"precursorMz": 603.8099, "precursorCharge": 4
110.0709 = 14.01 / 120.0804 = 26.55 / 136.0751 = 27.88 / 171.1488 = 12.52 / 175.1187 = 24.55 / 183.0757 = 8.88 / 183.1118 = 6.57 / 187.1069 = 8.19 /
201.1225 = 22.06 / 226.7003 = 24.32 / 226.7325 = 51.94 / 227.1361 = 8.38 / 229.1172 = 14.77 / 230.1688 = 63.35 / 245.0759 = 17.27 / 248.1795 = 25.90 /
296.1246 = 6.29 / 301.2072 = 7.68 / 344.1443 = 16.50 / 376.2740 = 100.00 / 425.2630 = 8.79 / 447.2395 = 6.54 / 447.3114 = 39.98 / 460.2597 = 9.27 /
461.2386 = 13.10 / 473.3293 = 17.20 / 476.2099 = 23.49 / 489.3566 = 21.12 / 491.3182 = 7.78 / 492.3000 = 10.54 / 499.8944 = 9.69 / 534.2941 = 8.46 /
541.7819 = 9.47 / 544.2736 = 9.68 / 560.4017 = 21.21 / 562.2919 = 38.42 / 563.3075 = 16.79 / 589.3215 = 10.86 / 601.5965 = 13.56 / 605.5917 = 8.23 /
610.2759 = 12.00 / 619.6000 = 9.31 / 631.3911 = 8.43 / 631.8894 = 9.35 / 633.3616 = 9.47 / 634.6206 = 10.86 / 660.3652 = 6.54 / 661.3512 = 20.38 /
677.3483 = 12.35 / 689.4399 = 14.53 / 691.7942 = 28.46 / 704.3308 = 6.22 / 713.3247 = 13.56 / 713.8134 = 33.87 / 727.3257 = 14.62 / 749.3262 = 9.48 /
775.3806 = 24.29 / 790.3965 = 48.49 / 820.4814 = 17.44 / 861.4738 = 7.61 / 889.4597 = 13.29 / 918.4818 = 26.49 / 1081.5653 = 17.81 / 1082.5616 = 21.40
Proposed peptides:
  [TMT6plex]-AC[Carbamidomethyl]TVEVVEDVYGAIDHIHR, confident
Elemental formula: C102[13C]4H167N28[15N]O33S
Theoretical neutral mass: 2411.2106 Da
Precursor error: -0.1 ppm
Intensity explained: 35%
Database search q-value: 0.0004
Measured neutral mass: 2411.210 Da
Order not fixed by the main ion series: V7-V10, A13-I14, D15-H16, I17-H18
Peak assignments: 110.0709 [imm H]; 136.0751 [imm Y]; 175.1187 [y1+]; 230.1688 [whole tag]; 301.2072 [b1+]; 344.1443 [VED internal]; 425.2630 [y3+]; 461.2386 [b2+]; 534.2941 [a3+]; 544.2736 [b3-H2O+]; 562.2919 [b3+]; 633.3616 [a4+]; 661.3512 [b4+]; 677.3483 [y5+]; 704.3308 [y12-NH3++]; 790.3965 [b5+]; 861.4738 [y7+]; 889.4597 [b6+]; 918.4818 [y8+]; 1081.5653 [y9+]; 1082.5616 [y9+ M+1]

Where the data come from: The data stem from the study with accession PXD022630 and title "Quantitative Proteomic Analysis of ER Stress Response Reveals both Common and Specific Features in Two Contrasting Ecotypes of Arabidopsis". Derived from Arabidopsis thaliana. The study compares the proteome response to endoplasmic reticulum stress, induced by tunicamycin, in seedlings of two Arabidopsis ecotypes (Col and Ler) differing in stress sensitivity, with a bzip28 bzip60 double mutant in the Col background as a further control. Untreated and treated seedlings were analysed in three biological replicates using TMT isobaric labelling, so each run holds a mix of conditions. Conditions of this sample: material: whole seedlings. Proteins were proteolysed with trypsin. Instrument = Q Exactive; fragmentation = HCD.